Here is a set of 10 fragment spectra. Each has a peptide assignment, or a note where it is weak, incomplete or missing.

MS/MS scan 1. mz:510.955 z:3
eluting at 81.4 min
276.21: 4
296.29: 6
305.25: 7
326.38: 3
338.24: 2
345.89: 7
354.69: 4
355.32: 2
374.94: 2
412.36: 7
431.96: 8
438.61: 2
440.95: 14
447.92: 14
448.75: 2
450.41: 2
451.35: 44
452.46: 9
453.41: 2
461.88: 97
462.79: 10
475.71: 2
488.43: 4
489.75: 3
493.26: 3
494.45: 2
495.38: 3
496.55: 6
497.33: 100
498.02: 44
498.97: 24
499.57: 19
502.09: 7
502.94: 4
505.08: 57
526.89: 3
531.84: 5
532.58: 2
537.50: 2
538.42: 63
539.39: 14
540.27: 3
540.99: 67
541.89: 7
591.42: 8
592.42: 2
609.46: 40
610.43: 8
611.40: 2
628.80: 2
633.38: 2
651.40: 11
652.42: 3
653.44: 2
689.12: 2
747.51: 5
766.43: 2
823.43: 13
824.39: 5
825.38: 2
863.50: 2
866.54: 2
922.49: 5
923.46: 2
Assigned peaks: 451.35: y1 | 538.42: y2 | 609.46: y3 | 305.25: y3++ | 354.69: y4++ | 440.95: y6++ | 651.40: b3 | 766.43: b4 | 823.43: b5 | 412.36: b5++ | 922.49: b6 | 461.88: b6++ | 497.33: b7++ | 540.99: b8++ | 591.42: y3-H2O | 747.51: y5-H2O | 505.08: p-H2O+++ | 452.46: y1 13C | 539.39: y2 13C | 592.42: y3-H2O 13C | 610.43: y3 13C | 652.42: b3 13C | 824.39: b5 13C | 923.46: b6 13C
Matches:
1. [TMTpro]-C[Carbamidomethyl]SVN[Deamidated]GVASK[TMTpro] (prob. 98%)
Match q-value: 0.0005 | Source protein: Methylcrotonoyl-CoA carboxylase subunit alpha, mitochondrial (MCCC1, Q96RQ3) | Neutral mass: 1529.843 Da

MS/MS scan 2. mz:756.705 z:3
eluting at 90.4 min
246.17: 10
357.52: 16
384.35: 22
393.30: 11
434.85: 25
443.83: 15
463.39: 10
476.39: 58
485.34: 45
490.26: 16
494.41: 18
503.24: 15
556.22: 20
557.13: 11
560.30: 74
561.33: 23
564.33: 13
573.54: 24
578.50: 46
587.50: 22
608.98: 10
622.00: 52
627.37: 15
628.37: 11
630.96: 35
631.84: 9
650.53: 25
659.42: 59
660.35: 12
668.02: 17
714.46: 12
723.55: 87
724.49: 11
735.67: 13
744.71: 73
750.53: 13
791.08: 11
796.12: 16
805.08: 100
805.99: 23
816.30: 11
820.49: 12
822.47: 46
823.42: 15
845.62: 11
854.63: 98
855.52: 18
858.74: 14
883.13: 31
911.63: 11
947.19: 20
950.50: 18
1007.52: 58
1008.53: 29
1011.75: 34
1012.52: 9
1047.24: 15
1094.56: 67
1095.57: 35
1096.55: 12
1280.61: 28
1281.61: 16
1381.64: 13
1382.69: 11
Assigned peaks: 246.17: y2 | 503.24: y5 | 560.30: y6 | 659.42: y7 | 822.47: y8 | 950.50: y9 | 1007.52: y10 | 1094.56: y11 | 1280.61: y12 | 1381.64: y13 | 490.26: b2 | 627.37: b3 | 714.46: b4 | 393.30: b5++ | 443.83: b6++ | 494.41: b7++ | 587.50: b8++ | 630.96: b9++ | 723.55: b11++ | 805.08: b12++ | 854.63: b13++ | 883.13: b14++ | 911.63: b15++ | 947.19: b16++ | 1011.75: b17++ | 1047.24: b18++ | 622.00: b9-H2O++ | 650.53: b10-H2O++ | 796.12: b12-H2O++ | 845.62: b13-H2O++ | 750.53: p-H2O+++ | 561.33: y6 13C | 660.35: y7 13C | 823.42: y8 13C | 1008.53: y10 13C | 1095.57: y11 13C | 1281.61: y12 13C | 1382.69: y13 13C
Matches:
1. [TMTpro]-NAHSATTWSGQYVGGAEAR selected as M+1 (prob. 90%)
Source protein: Streptavidin (P22629) | Neutral mass: 2267.093 Da (M+1 peak)

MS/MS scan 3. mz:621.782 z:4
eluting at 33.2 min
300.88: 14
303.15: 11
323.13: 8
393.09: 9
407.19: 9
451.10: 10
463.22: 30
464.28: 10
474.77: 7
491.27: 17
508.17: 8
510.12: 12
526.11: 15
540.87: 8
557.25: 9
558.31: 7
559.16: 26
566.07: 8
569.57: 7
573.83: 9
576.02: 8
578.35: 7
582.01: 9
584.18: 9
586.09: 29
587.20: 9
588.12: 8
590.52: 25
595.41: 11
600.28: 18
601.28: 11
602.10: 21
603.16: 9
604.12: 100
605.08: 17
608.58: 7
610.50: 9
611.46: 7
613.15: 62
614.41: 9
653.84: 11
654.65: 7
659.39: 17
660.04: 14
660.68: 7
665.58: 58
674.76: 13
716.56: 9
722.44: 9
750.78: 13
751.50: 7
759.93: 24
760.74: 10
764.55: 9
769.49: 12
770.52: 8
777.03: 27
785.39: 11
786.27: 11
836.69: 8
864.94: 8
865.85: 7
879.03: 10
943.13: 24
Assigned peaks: 463.22: y5 | 600.28: y6 | 785.39: y8 | 474.77: y9++ | 764.55: y16++ | 836.69: y18++ | 665.58: y20+++ | 491.27: b2 | 407.19: b4++ | 879.03: b15++ | 943.13: b16++ | 464.28: y5 13C
Matches:
1. [TMTpro]-GEQH[Carbamidomethyl]GSSSGSSSSYGQHGSGSR (prob. 55%)
2. anything else (prob. 45%)
Neutral mass: 2483.099 Da

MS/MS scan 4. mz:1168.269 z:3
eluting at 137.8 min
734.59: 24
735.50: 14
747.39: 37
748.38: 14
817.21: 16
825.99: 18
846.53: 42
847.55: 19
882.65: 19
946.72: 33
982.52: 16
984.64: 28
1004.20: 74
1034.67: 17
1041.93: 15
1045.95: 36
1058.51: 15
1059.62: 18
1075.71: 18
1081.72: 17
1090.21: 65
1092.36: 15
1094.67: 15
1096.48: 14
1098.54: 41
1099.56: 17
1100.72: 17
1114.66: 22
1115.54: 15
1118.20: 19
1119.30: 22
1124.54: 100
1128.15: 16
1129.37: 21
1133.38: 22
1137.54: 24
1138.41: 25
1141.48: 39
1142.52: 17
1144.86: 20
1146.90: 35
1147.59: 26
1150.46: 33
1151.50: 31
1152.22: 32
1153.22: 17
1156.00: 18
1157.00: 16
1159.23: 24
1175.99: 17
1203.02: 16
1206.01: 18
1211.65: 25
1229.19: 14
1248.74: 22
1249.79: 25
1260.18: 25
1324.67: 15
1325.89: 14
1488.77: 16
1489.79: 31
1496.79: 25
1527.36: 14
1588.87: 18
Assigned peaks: 984.64: y6 | 1098.54: y7 | 1211.65: y8 | 1324.67: y9 | 1496.79: y11 | 825.99: b11++ | 882.65: b12++ | 946.72: b13++ | 1004.20: b14++ | 1090.21: b16++ | 1146.90: b17++ | 1260.18: b19++ | 1058.51: b6-NH3 | 1137.54: b17-H2O++ | 1099.56: y7 13C
Matches:
1. [TMTpro]-IRQEDENFNSLLQN[Deamidated]GDILNSSTEEK[TMTpro] (prob. 80%)
2. anything else (prob. 20%)
Neutral mass: 3501.785 Da

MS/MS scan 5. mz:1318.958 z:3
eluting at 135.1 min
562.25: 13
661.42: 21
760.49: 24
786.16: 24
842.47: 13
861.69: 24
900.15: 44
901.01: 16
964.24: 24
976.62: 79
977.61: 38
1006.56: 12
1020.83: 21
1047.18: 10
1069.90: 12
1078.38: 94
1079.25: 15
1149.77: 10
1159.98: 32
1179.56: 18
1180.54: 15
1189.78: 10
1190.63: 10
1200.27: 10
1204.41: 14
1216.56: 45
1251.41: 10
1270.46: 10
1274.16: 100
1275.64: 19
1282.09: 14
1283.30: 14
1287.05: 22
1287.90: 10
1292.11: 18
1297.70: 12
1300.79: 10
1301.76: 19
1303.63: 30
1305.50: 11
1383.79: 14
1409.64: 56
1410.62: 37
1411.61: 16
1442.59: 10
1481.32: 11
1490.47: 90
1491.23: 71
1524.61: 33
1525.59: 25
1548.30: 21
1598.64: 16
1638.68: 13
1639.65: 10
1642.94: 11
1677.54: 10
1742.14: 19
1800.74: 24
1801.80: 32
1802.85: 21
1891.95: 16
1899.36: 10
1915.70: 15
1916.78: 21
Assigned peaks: 1409.64: y12 | 1524.61: y13 | 1800.74: y15 | 1915.70: y16 | 1383.79: y23++ | 1490.47: y26++ | 1598.64: y28++ | 562.25: b3 | 661.42: b4 | 760.49: b5 | 861.69: b6 | 976.62: b7 | 1189.78: b10 | 786.16: b13++ | 842.47: b14++ | 900.15: b15++ | 964.24: b16++ | 1020.83: b17++ | 1078.38: b18++ | 1159.98: b19++ | 1216.56: b20++ | 1481.32: y26-H2O++ | 1300.79: b11-H2O | 1301.76: b11-NH3 | 977.61: b7 13C | 1190.63: b10 13C | 1410.62: y12 13C | 1525.59: y13 13C | 1801.80: y15 13C | 1916.78: y16 13C
Matches:
1. [TMTpro]-GSLVVTN[Deamidated]GGVEHDLDQIDYIDSC[Carbamidomethyl]TAEEEEAEVR (prob. 85%)
2. anything else (prob. 15%)
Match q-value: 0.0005 | Source protein: DISP complex protein LRCH3 (LRCH3, Q96II8) | Neutral mass: 3953.852 Da

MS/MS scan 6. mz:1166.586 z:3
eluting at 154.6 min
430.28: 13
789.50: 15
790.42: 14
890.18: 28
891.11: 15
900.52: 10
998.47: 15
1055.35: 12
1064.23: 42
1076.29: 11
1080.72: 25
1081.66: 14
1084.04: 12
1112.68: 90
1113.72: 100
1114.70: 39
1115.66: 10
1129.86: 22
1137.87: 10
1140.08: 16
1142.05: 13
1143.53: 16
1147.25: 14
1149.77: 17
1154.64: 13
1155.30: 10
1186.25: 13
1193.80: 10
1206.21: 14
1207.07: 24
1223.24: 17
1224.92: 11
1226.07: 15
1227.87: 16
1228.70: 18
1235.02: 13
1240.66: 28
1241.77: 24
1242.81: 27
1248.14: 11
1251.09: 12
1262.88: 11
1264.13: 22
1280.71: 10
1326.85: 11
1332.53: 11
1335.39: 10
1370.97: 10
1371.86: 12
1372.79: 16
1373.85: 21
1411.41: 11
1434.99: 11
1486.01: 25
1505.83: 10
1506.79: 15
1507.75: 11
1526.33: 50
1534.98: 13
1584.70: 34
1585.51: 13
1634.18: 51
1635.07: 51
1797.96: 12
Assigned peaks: 430.28: y4 | 1112.68: y10 | 1240.66: y11 | 1371.86: y12 | 1411.41: y25++ | 1228.70: b8 | 1506.79: b10 | 1797.96: b13 | 1064.23: b16++ | 1129.86: b17++ | 1193.80: b18++ | 1335.39: b20++ | 1370.97: b21++ | 1434.99: b22++ | 1534.98: b24++ | 1584.70: b25++ | 1634.18: b26++ | 998.47: b15-H2O++ or y9-NH3 | 1241.77: y11 13C | 1507.75: b10 13C
Matches:
1. [TMTpro]-GQ[Deamidated]WLSGFFDYGSFSEIMQPWAQTVVVGR (prob. 70%)
2. [TMTpro]-GQWLSGFFDYGSFSEIMQ[Deamidated]PWAQTVVVGR (prob. 5%)
3. anything else (prob. 25%)
Neutral mass: 3496.736 Da

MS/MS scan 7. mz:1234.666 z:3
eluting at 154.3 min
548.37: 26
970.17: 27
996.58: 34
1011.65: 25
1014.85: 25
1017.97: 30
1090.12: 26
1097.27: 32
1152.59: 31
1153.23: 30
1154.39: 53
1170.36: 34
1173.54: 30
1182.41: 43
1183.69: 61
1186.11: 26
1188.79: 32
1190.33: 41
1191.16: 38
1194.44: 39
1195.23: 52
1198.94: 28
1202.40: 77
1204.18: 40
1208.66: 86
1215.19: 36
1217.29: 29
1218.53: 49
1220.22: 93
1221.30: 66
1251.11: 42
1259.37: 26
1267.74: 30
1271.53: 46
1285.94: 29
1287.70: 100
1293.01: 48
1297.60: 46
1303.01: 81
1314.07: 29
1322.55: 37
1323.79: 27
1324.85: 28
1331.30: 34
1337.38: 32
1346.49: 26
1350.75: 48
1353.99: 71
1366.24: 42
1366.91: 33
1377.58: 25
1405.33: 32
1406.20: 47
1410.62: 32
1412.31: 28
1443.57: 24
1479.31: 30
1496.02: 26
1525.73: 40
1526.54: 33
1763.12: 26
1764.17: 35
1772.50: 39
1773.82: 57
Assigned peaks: 1297.60: y9 | 996.58: b6 | 548.37: b7++ | 1208.66: b8 | 970.17: b14++ | 1152.59: b17++ | 1202.40: b18++ | 1525.73: b24++
Matches:
1. [TMTpro]-MASC[Carbamidomethyl]LEVLDLFLNQPHMVLSSFVLAEK[TMTpro] selected as M+2 (prob. 30%)
2. [TMTpro]-MASC[Carbamidomethyl]LEVLDLFLN[Deamidated]QPHMVLSSFVLAEK[TMTpro] selected as M+1 (prob. 10%)
3. anything else (prob. 60%)
Neutral mass: 3700.976 Da (M+2 peak)

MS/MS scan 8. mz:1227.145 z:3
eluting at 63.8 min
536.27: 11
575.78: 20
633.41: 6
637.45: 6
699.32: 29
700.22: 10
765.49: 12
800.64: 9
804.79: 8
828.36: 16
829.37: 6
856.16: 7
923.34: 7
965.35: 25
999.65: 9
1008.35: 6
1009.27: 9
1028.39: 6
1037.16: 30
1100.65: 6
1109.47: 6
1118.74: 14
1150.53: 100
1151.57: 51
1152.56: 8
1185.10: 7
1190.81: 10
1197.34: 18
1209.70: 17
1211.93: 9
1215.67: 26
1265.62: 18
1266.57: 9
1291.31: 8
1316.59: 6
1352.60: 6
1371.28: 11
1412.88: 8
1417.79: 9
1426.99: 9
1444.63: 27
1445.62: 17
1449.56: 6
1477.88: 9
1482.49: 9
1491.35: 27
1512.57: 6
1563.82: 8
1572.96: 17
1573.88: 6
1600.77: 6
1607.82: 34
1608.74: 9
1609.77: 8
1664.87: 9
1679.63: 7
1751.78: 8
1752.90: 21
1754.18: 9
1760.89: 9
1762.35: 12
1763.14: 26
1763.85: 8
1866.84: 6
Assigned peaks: 536.27: y5 | 699.32: y6 | 828.36: y7 | 965.35: y8 | 1150.53: y10 | 575.78: y10++ | 633.41: y11++ | 1352.60: y12 | 1512.57: y13 | 800.64: y14++ | 1008.35: y19++ | 1037.16: y20++ | 1118.74: y21++ | 1291.31: y24++ | 1371.28: y25++ | 637.45: b4 | 765.49: b5 | 1316.59: b10 | 1444.63: b11 | 1607.82: b12 | 1664.87: b13 | 1751.78: b14 | 1426.99: b25++ | 1491.35: b26++ | 1572.96: b27++ | 999.65: y19-H2O++ | 1109.47: y21-H2O++ | 1417.79: b25-H2O++ | 1563.82: b27-H2O++ | 1265.62: y11 or b22++ | 700.22: y6 13C | 829.37: y7 13C | 1151.57: y10 13C | 1445.62: b11 13C | 1608.74: b12 13C
Matches:
1. [TMTpro]-TGSSQSSC[Carbamidomethyl]C[Carbamidomethyl]GQYGSGGSQSC[Carbamidomethyl]SN[Deamidated]GQHEYGSC[Carbamidomethyl]GR (prob. 98%)
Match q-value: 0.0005 | Source protein: Filaggrin-2 (FLG2, Q5D862) | Neutral mass: 3678.413 Da

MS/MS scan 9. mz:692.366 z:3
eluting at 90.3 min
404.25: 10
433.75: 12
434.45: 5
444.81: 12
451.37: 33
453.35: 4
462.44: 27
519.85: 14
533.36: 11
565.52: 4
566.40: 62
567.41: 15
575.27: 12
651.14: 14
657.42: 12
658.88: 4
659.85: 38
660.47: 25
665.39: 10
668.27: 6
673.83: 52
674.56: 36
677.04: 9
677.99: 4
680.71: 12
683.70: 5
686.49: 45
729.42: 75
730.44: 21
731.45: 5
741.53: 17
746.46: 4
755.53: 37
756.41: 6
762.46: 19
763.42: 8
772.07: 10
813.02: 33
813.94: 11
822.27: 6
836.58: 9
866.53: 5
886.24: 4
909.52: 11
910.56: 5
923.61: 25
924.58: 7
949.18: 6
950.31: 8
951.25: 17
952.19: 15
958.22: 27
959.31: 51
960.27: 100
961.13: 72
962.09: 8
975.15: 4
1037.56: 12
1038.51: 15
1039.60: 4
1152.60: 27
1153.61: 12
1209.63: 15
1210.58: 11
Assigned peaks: 451.37: y1 | 566.40: y2 | 729.42: y3 | 866.53: y4 | 433.75: y4++ | 923.61: y5 | 462.44: y5++ | 1038.51: y6 | 657.42: y8++ | 772.07: y10++ | 836.58: y11++ | 404.25: b1 | 533.36: b2 | 762.46: b4 | 909.52: b5 | 1037.56: b6 | 1152.60: b7 | 1209.63: b8 | 673.83: b9++ | 755.53: b10++ | 813.02: b11++ | 746.46: b10-H2O++ | 686.49: p-H2O+++ | 567.41: y2 13C | 730.44: y3 13C | 763.42: b4 13C | 910.56: b5 13C | 924.58: y5 13C | 1039.60: y6 13C | 1153.61: b7 13C | 1210.58: b8 13C
Matches:
1. [TMTpro]-VETQFQN[Deamidated]GHYDK[TMTpro] (prob. 95%)
Source protein: Acetyl-CoA carboxylase 1 (ACACA, Q13085) | Neutral mass: 2074.076 Da

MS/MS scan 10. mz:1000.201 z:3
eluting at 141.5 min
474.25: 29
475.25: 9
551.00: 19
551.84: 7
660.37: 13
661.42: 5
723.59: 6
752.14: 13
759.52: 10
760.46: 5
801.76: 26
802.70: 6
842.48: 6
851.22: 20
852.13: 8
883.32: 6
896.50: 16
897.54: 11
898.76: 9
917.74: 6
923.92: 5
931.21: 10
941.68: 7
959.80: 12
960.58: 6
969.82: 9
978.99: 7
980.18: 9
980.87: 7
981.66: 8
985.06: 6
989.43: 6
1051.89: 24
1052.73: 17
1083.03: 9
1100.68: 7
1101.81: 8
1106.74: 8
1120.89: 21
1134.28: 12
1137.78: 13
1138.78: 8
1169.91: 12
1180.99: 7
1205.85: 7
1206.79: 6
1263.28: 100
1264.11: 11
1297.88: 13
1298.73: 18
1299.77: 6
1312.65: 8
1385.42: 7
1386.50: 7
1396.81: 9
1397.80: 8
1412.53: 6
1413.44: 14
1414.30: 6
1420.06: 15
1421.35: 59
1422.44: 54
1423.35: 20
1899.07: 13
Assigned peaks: 474.25: y4 | 660.37: y6 | 759.52: y7 | 896.50: y8 | 1137.78: y11 | 1396.81: y13 | 1101.81: b7 | 801.76: b12++ | 851.22: b13++ | 959.80: b15++ | 1051.89: b17++ | 1120.89: b18++ | 1169.91: b19++ | 1205.85: b20++ | 1263.28: b21++ | 1312.65: b22++ | 1297.88: y12 or y24++ | 475.25: y4 13C | 661.42: y6 13C | 760.46: y7 13C | 897.54: y8 13C | 1138.78: y11 13C | 1397.80: y13 13C
Matches:
1. [TMTpro]-VQ[Deamidated]AERPDTMLGVVC[Carbamidomethyl]GALHVADVSLR (prob. 50%)
2. anything else (prob. 50%)
Neutral mass: 2997.581 Da

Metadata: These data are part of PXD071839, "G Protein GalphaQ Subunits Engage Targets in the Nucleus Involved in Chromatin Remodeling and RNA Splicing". Biological source: Homo sapiens. Sample conditions: strain: HEK293A; material: cells; extract: streptavidin pulldown of biotinylated proteins; multiplexed conditions: Galphaq(Q209L)-TurboID, Galphaq(wild type)-TurboID, TurboID-CaaX control. Proteolytic enzyme: trypsin. Setup: Orbitrap Fusion, CID. Fragment m/z values are accurate only to about 0.5.